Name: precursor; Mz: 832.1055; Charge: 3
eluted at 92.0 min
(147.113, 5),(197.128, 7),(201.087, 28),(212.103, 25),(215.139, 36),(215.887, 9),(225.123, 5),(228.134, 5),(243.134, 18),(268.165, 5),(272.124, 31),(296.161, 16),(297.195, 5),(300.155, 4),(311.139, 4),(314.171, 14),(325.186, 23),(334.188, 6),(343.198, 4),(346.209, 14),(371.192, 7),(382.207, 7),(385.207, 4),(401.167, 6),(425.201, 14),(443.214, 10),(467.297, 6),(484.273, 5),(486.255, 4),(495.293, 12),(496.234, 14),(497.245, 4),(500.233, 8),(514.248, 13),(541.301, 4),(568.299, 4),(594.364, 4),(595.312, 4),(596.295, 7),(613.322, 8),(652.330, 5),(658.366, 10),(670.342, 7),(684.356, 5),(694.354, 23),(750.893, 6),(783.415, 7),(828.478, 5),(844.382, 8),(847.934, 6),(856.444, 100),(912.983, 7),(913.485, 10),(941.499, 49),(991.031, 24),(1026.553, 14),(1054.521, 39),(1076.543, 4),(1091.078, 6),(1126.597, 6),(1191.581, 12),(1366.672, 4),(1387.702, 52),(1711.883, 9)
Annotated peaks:
m/z 856.444: y15^2
m/z 1387.702: y12
m/z 941.499: y17^2
m/z 1054.521: y9
m/z 215.139: a2
m/z 272.124: int AEA
m/z 201.087: int AE
m/z 212.103: int PN
m/z 991.031: y18^2
m/z 694.354: y12^2
m/z 325.186: int LPN
m/z 243.134: b2
m/z 296.161: b3-18
m/z 425.201: b4-18
m/z 314.171: b3
m/z 346.209: y3
m/z 1026.553: y19^2
m/z 514.248: b5
m/z 1191.581: y10
m/z 913.485: y16^2+i
m/z 443.214: b4
m/z 658.366: int PNIPVH
m/z 1711.883: y15
m/z 613.322: b6
m/z 844.382: y7
m/z 912.983: y16^2
m/z 670.342: b7
m/z 371.192: int AEAV
m/z 382.207: int GLPN
m/z 197.128: int PV
m/z 596.295: y10^2
m/z 847.934: y15-17^2
m/z 1126.597: y21^2
m/z 334.188: int PVH
m/z 750.893: y13^2
m/z 1091.078: y20^2
m/z 228.134: int NI
m/z 652.330: b7-18
m/z 225.123: b2-18
m/z 268.165: int GLP
m/z 147.113: y1
m/z 486.255: a5
m/z 300.155: int EAV
m/z 595.312: b6-18
m/z 385.207: int IAEA
Ranking:
- EIAEAVGLPNIPVHPIGYYDAQK - 99%
Modified residues: none | Formula: C115H176N28O34 | Backbone bonds with an ion: 14 of 22 | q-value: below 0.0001 | Protein: glutamate carboxypeptidase II (FOLH1, F1MUP1) | Neutral mass: 2493.295 Da | Residues whose order the peaks leave open: E1-I2, P9-N10, P12-V13, P15-I16, G17-D20, A21-Q22

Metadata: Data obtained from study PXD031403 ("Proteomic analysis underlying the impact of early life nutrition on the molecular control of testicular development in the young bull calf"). Sample organism: Bos taurus. Experimental condition: material: testes parenchyma. The peptides result from digestion with trypsin. Instrument used: Q Exactive. Fragmentation used: HCD.